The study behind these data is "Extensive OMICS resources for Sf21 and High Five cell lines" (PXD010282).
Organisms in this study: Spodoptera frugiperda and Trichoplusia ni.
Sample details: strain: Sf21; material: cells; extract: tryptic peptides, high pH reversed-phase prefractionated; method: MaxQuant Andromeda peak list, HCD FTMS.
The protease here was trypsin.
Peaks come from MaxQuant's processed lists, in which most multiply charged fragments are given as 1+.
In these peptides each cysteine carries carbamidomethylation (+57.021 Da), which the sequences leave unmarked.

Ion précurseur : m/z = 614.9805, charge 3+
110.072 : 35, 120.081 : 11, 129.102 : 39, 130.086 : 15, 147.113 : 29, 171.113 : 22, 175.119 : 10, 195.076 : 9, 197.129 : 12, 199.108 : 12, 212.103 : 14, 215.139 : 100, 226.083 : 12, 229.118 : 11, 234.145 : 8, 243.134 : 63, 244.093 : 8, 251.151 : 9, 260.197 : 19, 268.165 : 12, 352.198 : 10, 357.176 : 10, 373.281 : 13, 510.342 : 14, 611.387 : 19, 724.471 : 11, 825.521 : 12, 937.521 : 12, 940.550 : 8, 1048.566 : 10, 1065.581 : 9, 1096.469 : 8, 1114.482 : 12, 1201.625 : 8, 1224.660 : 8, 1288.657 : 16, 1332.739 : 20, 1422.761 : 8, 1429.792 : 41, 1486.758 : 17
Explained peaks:
y_1 +K: 147.113
y_2 +L: 260.197
y_3 +L: 373.281
y_4 +H: 510.342
y_5 +T: 611.387
y_6 +L: 724.471
y_7 +T: 825.521
y_8 +D: 940.550
y_10 +NM(+15.99): 1201.625
y_11 +S: 1288.657
y_13 +PT: 1486.758
b_2 +LE: 243.134
b_3 +N: 357.176
y_1-H2O: 129.102
y_1-NH3: 130.086
y_11-CH4SO: 1224.660
y_13-CH4SO: 1422.761
a_2: 215.139
PT-CO internal: 171.113
PT internal: 199.108
NP internal: 212.103
EN-H2O internal: 226.083
EN internal: 244.093
HL internal: 251.151
LTH internal: 352.198
immonium H: 110.072
Likeliest peptide: LENPTSNM(+15.99)DTLTHLLK (confidence 99%)
Mods: oxidation on M8; Calculated monoisotopic mass: 1841.9193 Da; Precursor mass error: +0.2 ppm; Intensity explained: 74%; Cleavages seen: 12 of 15; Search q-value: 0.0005